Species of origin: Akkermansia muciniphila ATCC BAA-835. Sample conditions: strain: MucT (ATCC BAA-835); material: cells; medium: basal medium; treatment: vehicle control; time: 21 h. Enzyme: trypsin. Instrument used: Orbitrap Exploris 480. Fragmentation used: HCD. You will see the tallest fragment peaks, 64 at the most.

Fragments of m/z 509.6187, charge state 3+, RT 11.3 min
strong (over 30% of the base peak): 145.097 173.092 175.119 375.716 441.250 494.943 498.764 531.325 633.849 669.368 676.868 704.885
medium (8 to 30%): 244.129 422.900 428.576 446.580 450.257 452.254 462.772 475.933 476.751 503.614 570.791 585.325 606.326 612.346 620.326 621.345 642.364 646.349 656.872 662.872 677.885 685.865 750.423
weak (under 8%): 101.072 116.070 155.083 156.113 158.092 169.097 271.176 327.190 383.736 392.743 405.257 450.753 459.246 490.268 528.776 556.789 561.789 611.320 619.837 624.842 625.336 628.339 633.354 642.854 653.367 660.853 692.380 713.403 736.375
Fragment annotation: 145.10 (a2) | 155.08 (b2-18) | 158.09 (y1-17) | 169.10 (int. AP) | 173.09 (b2) | 175.12 (y1) | 244.13 (b3) | 271.18 (y2-17) | 383.74 (b7^2+) | 428.58 (y11^3+) | 441.25 (b8^2+) | 452.25 (y12^3+) | 459.25 (y8^2+) | 475.93 (y13^3+) | 498.76 (b9^2+) | 503.61 (p-18^3+) | 528.78 (y9-17^2+) | 531.33 (y5) | 561.79 (b11-18^2+) | 570.79 (b11^2+) | 585.33 (y10-17^2+) | 611.32 (b12-18^2+) | 620.33 (b12^2+) | 628.34 (y6-18) | 633.35 (y11-18^2+) | 633.85 (y11-17^2+) | 642.36 (y11^2+) | 646.35 (y6) | 669.37 (y12-17^2+) | 676.87 (b13^2+) | 677.89 (y12^2+) | 704.89 (y13-17^2+) | 713.40 (y13^2+)
Putative peptide: TAAPIRRDDGSVLR [high]
Modified residues: none; Chemical formula: C63H111N23O21; Matched intensity: 69%; Protein: Large ribosomal subunit protein uL14 (rplN, B2UMS9)